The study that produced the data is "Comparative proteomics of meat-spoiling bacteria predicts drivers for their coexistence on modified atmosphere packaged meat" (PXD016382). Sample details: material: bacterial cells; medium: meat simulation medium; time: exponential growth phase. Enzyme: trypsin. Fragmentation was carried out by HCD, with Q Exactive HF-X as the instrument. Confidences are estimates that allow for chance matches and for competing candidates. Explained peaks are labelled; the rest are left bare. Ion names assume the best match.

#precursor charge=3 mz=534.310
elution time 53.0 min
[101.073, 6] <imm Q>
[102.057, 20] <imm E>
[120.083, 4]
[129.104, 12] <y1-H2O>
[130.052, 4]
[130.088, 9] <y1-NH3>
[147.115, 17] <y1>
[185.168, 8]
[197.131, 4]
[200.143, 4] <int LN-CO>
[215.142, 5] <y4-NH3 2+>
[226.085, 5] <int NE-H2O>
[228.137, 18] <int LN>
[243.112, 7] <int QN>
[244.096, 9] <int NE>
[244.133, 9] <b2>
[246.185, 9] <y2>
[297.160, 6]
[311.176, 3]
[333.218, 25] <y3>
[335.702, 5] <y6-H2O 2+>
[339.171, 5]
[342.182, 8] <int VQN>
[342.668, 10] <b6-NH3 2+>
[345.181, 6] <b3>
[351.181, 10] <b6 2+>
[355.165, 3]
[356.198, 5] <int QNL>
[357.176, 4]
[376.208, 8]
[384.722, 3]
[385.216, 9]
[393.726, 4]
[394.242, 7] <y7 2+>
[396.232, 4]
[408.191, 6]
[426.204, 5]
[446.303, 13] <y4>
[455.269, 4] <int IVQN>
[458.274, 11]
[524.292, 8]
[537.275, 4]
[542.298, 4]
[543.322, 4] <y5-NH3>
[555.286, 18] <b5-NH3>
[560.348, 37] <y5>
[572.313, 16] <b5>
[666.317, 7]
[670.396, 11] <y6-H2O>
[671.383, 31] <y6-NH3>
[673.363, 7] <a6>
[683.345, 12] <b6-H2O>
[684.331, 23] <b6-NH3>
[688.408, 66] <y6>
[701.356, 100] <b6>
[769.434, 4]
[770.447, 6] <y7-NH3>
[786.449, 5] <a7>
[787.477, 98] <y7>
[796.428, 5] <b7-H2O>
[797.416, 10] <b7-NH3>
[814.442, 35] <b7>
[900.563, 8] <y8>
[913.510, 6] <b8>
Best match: KDTLNEIVQNLSVK, probability 0.99
PTMs: none
Explained intensity: 86%
Backbone bonds with an ion: 11 of 13
Source protein: Chaperone protein DnaK (dnaK, A0A1D2KP24)
Stretches of unproven order: K1-D2, L4-N5